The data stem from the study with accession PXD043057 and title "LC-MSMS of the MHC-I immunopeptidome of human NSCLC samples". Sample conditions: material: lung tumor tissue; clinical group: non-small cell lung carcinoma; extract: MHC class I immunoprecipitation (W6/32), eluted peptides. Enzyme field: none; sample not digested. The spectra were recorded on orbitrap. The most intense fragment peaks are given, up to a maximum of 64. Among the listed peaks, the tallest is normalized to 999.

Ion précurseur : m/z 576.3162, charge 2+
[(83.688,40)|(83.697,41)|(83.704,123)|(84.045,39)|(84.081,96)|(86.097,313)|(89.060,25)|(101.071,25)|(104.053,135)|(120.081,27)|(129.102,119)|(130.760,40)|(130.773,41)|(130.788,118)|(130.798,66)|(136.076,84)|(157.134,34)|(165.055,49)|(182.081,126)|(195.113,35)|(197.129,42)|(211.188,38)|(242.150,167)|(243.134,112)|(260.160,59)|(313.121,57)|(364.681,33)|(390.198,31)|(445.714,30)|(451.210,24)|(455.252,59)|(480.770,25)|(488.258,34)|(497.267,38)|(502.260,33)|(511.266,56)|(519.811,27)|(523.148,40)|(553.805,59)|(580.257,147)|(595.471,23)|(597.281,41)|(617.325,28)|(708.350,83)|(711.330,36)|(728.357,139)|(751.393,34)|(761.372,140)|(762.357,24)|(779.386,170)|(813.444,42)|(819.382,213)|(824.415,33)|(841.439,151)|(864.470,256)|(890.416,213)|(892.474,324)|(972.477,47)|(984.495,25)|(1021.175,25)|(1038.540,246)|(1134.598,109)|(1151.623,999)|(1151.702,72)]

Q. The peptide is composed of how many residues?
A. 9 residues in total.

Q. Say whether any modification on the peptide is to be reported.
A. No, nothing to report.

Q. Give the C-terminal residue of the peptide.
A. Leucine or isoleucine [L/I].

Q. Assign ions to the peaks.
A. y2 +QI (260.160), b3 +RMY (451.210), b4 +E (580.257), b5 +K (708.350), b6 +A (779.386), b6 2+ (390.198), b7 +L (892.474), y2-H2O (242.150), y2-NH3 (243.134), b6-H2O (761.372), b6-NH3 (762.357), b8-NH3 2+ (502.260), a6 (751.393), precursor (1151.623), imm(E-H2O) (84.045), imm(K-NH3) (84.081), imm(L/I) (86.097), imm(Q) (101.071), imm(M) (104.053), imm(Y) (136.076)

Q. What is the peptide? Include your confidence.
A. RMYEKALQI, probability 99%

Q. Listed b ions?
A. b3, b4, b5, b6 and b7.

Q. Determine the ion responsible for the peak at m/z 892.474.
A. m/z 892.474 is assigned as b7, that is, the first 7 residues (RMYEKAL), charge 1+.

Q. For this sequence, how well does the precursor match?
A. The expected m/z is 576.3157, making the error +0.9 ppm.

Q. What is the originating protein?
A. Tetratricopeptide repeat protein 19, mitochondrial (TTC19, Q6DKK2), residues 258 to 266.